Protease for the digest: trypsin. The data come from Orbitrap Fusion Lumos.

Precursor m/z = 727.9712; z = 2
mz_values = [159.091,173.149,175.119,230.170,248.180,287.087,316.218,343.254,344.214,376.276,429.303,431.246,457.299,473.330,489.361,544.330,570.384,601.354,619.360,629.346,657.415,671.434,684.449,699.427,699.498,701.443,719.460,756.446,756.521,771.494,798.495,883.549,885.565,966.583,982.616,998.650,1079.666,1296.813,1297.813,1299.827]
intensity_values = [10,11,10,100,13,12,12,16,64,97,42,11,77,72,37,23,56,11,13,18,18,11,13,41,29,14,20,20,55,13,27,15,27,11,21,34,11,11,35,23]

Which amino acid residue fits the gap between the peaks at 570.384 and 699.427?
The separation is 129.043, consistent with glutamate (E) at residue mass 129.043.

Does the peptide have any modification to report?
Yes, it has a TMT 6/10/11-plex tag on the N-terminus and a TMT 6/10/11-plex tag on K9.

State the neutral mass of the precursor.
Take the m/z, subtract 1.00728, multiply what remains by 2, and you get 1453.928 Da.

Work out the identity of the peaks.
- y1+, 376.276
- y2+, 489.361
- y4+, 699.498
- y5+, 756.521
- y6+, 885.565
- y7+, 998.650
- b1+, 344.214
- b2+, 457.299
- b3+, 570.384
- b4+, 699.427
- b5+, 756.446
- b7+, 966.583
- b8+, 1079.666
- a1+, 316.218
- a2+, 429.303
- a4+, 671.434
- parent-NH3++, 719.460
- cleaved tag, 230.170

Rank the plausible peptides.
(tmt)-NIIEGPIIK(tmt), probability 0.99

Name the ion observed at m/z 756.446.
The ion b5+ gives the peak at m/z 756.446; it corresponds to the first 5 residues (NIIEG), charge 1+.